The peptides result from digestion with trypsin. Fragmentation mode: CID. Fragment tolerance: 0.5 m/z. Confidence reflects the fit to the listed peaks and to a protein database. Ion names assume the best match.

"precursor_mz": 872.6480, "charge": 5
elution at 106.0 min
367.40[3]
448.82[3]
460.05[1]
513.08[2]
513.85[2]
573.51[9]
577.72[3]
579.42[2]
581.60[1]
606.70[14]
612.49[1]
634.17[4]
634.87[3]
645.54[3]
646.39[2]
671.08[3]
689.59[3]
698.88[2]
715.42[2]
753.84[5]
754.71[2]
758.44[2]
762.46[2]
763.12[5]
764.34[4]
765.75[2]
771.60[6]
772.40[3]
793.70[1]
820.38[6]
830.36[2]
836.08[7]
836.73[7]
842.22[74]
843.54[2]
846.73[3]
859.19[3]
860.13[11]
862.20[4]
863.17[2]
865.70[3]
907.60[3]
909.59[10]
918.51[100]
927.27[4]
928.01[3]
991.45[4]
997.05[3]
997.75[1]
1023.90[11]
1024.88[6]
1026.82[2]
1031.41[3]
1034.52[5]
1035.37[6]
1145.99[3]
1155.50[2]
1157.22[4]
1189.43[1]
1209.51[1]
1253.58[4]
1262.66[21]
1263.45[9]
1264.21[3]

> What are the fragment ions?
y3(2+) 448.82 | y15(2+) 1157.22 | y17(3+) 842.22 | b13(2+) 918.51 | b17(2+) 1145.99 | b12-H2O(2+) 860.13 | b15(2+) or y22(3+) 1023.90 | y17(2+) or a8 1262.66

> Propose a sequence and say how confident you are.
[TMT6plex]-GDADTK[TMT6plex]DESEETVPNPFSQLTDQELEEYK[TMT6plex]K[TMT6plex]
ID confidence: confident

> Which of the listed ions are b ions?
b13 and b17.

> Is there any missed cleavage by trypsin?
2, on the C-terminal side of K6 and K29.